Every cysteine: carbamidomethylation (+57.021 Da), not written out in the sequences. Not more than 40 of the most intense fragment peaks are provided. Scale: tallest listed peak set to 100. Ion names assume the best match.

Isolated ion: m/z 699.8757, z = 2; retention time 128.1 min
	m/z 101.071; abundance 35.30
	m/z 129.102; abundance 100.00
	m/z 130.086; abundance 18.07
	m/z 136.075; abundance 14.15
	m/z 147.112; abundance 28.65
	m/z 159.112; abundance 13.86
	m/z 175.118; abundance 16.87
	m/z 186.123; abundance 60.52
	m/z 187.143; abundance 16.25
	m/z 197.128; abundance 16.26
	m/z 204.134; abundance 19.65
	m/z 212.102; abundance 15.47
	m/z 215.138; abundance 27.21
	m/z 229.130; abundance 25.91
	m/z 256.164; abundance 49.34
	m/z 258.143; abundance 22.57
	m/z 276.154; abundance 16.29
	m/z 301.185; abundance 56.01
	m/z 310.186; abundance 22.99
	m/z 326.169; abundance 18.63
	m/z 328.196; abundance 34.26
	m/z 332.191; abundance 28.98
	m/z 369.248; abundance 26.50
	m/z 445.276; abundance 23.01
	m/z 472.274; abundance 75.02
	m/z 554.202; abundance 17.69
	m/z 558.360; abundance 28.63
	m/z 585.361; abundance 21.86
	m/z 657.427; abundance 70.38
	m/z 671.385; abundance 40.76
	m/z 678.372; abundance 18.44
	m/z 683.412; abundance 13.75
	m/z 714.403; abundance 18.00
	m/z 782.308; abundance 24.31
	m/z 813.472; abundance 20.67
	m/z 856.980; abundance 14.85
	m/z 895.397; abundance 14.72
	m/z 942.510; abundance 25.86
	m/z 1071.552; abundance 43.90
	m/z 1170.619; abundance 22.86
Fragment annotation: y1+ +K (147.112); y2+ +E (276.154); y4+ +PV (472.274); y5+ +L (585.361); y6+ +E (714.403); y7+ +V (813.472); y8+ +E (942.510); y9+ +E (1071.552); y10+ +V (1170.619); b2+ +[Carbamyl]-GK (229.130); b3+ +V (328.196); y1-H2O+ (129.102); y1-NH3+ (130.086); y2-H2O+ (258.143); b2-NH3+ (212.102); b3-H2O+ (310.186); int. PVE (326.169)
Peptide call: [Carbamyl]-GKVEEVELPVEK
Est. probability: 99%
Molecular formula: C61H103N15O22; Observed mass: 1397.737 Da; Stretches of unproven order: G1-K2, P9-V10

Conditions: Taxonomy: Homo sapiens. Experimental condition: material: glioblastoma cell line cells. The technique used to fragment the peptides was HCD.